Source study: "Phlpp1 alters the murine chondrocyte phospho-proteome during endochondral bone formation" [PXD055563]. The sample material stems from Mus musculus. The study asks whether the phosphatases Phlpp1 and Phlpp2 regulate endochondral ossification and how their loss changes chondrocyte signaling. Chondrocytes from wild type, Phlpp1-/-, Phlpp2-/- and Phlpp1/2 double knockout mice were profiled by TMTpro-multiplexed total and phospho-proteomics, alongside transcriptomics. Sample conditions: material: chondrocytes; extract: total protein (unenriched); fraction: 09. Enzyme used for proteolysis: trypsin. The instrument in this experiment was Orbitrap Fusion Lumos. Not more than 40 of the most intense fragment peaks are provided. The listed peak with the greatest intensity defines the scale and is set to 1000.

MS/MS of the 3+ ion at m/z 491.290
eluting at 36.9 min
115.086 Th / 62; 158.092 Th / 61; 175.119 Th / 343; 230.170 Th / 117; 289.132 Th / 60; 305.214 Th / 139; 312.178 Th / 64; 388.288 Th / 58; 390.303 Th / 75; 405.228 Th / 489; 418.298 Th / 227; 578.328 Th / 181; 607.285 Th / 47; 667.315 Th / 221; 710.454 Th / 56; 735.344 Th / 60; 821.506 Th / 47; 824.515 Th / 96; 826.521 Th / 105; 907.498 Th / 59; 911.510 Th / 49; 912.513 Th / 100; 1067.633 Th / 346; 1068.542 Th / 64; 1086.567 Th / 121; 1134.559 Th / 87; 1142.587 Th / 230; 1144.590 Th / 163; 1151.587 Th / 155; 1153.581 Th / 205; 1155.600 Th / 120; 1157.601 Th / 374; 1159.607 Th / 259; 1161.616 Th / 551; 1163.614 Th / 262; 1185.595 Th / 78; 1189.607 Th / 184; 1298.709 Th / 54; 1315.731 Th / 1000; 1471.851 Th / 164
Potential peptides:
1) [+304.2071]-K[+304.2071]QSDVMR (confidence 99%)
Modifications: a TMTpro tag on the N-terminus and a TMTpro tag on K1 | Share of listed intensity explained: 24% | Bonds covered: 4 of 6 | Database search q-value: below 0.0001 | Taxon: Mus musculus | Neutral mass: 1470.848 Da | Order not shown by the fragments: S3-D4, V5-M6
Ion assignments: 158.092 [y1-NH3], 175.119 [y1], 289.132 [y2-NH3], 305.214 [tag ion], 405.228 [y3], 607.285 [y5], 735.344 [y6], 1067.633 [b4], 1471.851 [precursor]